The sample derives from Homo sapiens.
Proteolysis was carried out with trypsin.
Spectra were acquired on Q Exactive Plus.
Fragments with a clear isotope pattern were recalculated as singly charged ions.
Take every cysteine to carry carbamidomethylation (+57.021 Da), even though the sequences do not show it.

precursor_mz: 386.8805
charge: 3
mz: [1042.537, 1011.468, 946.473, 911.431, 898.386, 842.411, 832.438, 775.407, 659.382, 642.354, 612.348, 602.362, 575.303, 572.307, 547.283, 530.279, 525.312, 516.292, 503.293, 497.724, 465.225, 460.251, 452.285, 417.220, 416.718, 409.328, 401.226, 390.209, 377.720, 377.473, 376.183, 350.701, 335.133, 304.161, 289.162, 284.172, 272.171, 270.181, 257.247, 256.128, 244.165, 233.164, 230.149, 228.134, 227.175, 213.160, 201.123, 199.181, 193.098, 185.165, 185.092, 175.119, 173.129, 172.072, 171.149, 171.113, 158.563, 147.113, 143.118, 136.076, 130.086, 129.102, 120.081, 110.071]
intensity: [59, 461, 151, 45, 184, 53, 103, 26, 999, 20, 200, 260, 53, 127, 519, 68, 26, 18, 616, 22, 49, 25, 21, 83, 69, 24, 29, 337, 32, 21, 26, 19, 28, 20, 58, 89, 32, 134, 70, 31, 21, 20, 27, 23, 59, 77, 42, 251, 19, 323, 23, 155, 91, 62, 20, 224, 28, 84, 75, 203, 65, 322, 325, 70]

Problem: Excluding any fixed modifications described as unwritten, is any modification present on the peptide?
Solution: Nope.

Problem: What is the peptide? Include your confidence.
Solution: VLNGYSLQHK (0.99)

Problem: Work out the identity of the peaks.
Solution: y(1) 147.113; y(2) 284.172; y(4) 525.312; y(5) 612.348; y(6) 775.407; y(7) 832.438; y(7)^2 416.718; y(8) 946.473; y(9)^2 530.279; b(2) 213.160; b(5) 547.283; y(1)-H2O 129.102; y(1)-NH3 130.086; y(8)-NH3^2 465.225; y(9)-NH3 1042.537; a(2) 185.165; int. NGY 335.133; imm. H 110.071; imm. Y 136.076

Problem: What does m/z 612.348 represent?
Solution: m/z 612.348 is labelled y(5), which refers to the last 5 residues (SLQHK), charge 1+.

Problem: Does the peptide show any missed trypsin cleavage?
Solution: The peptide contains none.

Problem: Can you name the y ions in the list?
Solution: y1, y2, y4, y5, y6, y7, y8 and y9.